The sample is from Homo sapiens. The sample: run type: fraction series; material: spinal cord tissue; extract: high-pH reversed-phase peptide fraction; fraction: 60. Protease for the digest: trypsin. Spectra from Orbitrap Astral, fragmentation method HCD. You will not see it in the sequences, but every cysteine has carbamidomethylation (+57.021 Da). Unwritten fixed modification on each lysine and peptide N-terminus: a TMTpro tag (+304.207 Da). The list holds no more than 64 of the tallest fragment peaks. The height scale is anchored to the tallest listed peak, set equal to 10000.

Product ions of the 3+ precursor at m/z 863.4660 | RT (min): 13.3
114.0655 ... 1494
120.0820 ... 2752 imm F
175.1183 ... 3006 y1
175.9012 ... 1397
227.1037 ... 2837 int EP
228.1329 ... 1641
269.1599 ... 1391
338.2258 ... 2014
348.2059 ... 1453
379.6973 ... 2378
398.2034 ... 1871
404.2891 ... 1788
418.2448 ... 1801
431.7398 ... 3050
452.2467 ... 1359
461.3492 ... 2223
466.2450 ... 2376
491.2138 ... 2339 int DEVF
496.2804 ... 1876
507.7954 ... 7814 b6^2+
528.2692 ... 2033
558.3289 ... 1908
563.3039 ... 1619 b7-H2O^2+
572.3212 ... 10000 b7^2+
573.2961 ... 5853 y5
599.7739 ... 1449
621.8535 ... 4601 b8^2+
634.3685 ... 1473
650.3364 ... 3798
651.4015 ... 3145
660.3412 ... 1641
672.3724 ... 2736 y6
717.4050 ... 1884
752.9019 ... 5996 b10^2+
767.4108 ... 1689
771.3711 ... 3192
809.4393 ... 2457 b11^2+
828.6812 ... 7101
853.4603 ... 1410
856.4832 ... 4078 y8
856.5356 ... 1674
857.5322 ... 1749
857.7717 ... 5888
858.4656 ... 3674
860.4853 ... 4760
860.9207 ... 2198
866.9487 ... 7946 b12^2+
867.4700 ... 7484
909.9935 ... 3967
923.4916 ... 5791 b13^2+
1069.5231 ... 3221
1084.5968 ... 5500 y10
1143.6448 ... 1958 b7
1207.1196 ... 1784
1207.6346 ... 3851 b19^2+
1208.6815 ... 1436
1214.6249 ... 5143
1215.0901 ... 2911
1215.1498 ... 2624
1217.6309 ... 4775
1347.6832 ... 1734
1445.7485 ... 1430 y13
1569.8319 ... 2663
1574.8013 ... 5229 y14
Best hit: LREPVDEVFDLDLAVPETAR - high
Modifications: only the fixed ones | Chemical formula: C109[13C]7H187N27[15N]2O37 | Mass error: -2.2 ppm | Measured neutral mass: 2587.376 Da | Order not shown by the fragments: L1-D6, F9-D10, P16-A19